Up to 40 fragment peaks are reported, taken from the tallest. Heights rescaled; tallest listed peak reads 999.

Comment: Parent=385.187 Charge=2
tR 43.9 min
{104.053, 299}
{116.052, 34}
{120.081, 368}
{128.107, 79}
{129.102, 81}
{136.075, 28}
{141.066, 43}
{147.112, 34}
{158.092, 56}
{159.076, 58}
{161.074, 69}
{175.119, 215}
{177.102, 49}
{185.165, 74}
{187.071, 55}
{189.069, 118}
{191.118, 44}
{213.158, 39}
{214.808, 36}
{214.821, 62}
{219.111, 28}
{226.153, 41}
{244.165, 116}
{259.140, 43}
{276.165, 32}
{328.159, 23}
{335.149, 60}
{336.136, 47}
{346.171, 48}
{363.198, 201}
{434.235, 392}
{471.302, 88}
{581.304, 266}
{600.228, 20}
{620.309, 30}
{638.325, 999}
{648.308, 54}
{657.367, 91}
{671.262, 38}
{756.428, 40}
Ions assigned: 104.053 immonium M, 120.081 immonium F, 141.066 AS-18 internal, 158.092 y1-17, 159.076 AS internal, 161.074 a2, 175.119 y1, 189.069 b2, 191.118 FA-28 internal, 219.111 FA internal, 259.140 y2-17, 276.165 y2, 336.136 b3, 346.171 y3-17, 363.198 y3, 434.235 y4, 581.304 y5, 620.309 y6-18, 638.325 y6
Possible peptides:
- MGFASTR: 0.99
Chemical formula: C32H52N10O10S
Calculated mass: 768.3589 Da
Source protein: Small ribosomal subunit protein uS4 (rpsD, B9L6T8)
Residues: 107-113

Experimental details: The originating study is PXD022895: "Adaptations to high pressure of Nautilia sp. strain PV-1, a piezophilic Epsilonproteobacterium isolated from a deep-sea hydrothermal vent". Source species: Nautilia sp. PV-1. The study examines how hydrostatic pressure affects protein expression in a piezophilic, thermophilic, chemolithoautotrophic deep-sea vent bacterium. Cells were grown in a high-pressure continuous culture at high pressure (20 MPa) and low pressure, and in low-pressure batch culture, and compared by label-free spectral-counting proteomics with two biological and two technical replicates. Experimental condition: strain: PV-1; material: cells; genome: NZ_CP026530. The proteins had been digested by trypsin. What were the spectra measured on? Q Exactive HF.